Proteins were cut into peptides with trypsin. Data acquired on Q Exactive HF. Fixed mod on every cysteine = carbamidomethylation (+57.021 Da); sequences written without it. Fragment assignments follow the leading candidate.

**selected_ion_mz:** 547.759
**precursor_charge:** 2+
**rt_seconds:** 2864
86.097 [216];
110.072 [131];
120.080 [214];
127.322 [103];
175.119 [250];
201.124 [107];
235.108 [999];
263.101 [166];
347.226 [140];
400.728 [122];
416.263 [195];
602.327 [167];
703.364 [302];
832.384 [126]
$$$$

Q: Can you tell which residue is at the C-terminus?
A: Arginine (R).

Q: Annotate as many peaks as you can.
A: 175.119 y1 +R | 416.263 y3 +QI | 602.327 y5 +AD | 703.364 y6 +T | 263.101 b2 +DF | 235.108 a2 | 86.097 imm L/I | 120.080 imm F

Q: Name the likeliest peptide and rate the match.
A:
1) DFETADQIR | 0.99

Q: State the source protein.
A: Cysteine--tRNA ligase (cysS, Q8DQS8, Streptococcus pneumoniae), residues 417 to 425.